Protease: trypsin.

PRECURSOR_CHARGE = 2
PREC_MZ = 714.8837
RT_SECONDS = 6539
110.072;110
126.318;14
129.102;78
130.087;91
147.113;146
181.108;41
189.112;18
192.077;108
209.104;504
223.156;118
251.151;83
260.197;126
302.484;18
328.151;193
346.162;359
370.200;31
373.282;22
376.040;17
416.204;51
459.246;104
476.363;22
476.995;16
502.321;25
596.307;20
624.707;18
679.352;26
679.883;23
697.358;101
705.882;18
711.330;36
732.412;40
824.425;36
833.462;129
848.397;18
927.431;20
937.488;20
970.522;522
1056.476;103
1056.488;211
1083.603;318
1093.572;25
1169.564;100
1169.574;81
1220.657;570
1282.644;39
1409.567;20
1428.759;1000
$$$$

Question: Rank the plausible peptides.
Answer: AHHIHTTEELLK [firm, 99%]

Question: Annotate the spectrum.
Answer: y1 = 147.113 | y2 = 260.197 | y3 = 373.282 | y4 = 502.321 | y6 = 732.412 | y7 = 833.462 | y8 = 970.522 | y9 = 1083.603 | y10 = 1220.657 | b2 = 209.104 | b3 = 346.162 | b4 = 459.246 | b5 = 596.307 | b6 = 697.358 | b8 = 927.431 | b9 = 1056.488 | b10 = 1169.574 | b11 = 1282.644 | y1-H2O = 129.102 | y1-NH3 = 130.087 | b3-H2O = 328.151 | a2 = 181.108 | precursor-H2O²⁺ = 705.882 | precursor = 1428.759 | int. HI-CO = 223.156 | int. HI = 251.151 | imm(H) = 110.072

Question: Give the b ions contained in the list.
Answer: b2, b3, b4, b5, b6, b8, b9, b10 and b11.

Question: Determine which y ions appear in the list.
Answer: y1, y2, y3, y4, y6, y7, y8, y9 and y10.